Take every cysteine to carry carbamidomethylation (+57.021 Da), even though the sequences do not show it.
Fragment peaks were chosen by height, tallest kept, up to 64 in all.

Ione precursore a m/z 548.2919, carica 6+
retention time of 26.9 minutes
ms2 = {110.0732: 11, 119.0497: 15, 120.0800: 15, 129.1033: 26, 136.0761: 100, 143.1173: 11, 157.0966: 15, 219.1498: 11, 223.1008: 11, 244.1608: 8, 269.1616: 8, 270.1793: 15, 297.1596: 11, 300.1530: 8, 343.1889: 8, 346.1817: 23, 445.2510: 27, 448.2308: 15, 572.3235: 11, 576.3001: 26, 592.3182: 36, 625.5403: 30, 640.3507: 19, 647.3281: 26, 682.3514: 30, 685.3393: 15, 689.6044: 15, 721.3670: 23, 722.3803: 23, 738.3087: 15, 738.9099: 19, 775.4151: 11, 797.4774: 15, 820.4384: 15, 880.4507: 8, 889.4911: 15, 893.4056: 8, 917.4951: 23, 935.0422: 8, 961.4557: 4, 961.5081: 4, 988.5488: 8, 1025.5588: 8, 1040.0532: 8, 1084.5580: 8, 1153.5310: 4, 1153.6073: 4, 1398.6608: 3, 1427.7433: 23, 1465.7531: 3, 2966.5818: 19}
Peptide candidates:
  YGVIVHDRDTPNLIDRFVEKPVEFVGNR	tentative
Neutral mass: 3283.708 Da
Peak labels:
immonium H 110.0732
immonium F 120.0800
immonium Y 136.0761
int. GVI 270.1793
y3 346.1817
y4 445.2510
y5 592.3182
y6 721.3670
y7 820.4384
y8 917.4951

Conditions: Conditions of this sample: organism: Schwanniomyces etchellsii; strain: CECT 11406; material: yeast cells. Protein cleavage by trypsin. What were the spectra measured on? TripleTOF 6600+.